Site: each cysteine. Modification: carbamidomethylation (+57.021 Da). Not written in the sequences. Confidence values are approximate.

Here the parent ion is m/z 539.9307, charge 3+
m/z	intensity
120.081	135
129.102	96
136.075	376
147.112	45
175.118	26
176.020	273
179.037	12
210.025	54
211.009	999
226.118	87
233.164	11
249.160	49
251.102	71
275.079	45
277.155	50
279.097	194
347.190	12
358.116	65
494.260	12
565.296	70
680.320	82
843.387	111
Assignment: IYVQDGVYDAFAEK
Match probability: 0.99
Modifications: none; Chemical formula: C75H108N16O24; Monoisotopic mass: 1616.7722 Da; Precursor error: -1.2 ppm; Explained intensity: 36%; Bond coverage: 7 of 13; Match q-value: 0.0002; Neutral mass: 1616.770 Da; Order taken from the database: I1-Y2, V3-V7, A12-E13
Fragment assignments: {"136.08": "immonium Y", "120.08": "immonium F", "843.39": "y7", "129.10": "y1-H2O", "680.32": "y6", "565.30": "y5", "277.16": "b2", "249.16": "a2", "147.11": "y1", "494.26": "y4", "347.19": "y3"}

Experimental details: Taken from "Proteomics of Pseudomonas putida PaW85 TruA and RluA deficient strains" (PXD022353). Organism of origin: Pseudomonas putida KT2440. Sample conditions: strain: PaW85 (KT2440 isogenic); material: whole cells; genotype: wild type; medium: M9 glucose + casamino acids; time: mid-log phase. Digestion was done with trypsin. Instrument = LTQ Orbitrap XL.